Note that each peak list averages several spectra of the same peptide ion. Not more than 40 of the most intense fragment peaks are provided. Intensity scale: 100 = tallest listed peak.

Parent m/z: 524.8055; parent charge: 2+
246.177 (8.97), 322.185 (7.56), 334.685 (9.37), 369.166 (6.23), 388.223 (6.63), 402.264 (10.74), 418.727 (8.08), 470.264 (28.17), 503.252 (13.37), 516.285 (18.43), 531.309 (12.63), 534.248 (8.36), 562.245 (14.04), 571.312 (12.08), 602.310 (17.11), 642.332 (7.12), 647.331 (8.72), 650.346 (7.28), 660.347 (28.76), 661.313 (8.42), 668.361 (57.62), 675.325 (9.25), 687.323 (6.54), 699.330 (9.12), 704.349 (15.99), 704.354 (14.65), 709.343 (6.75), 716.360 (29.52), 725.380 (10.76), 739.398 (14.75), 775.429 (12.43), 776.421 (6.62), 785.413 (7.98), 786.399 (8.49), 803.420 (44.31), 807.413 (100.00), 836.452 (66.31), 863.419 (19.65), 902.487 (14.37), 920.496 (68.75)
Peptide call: KLFEEGVVK
How sure: almost certain
Alternative assignments: -
Elemental formula: C49H81N11O14
Monoisotopic mass: 1047.5964 Da
Bonds covered: 8 of 8
Stretches of unproven order: none
Fragment annotation: y2 (246.177); y4 (402.264); y5 (531.309); y6 (660.347); y7 (807.413); y8 (920.496); b5 (647.331); b6 (704.354); b7 (803.420); b8 (902.487); y6-H2O (642.332); b6-NH3 (687.323); b7-H2O (785.413); b7-NH3 (786.399); a7 (775.429); precursor-NH3²⁺ (516.285); a7 iso1 (776.421)

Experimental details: The sample was taken from Zea mays. The fragmentation method was CID.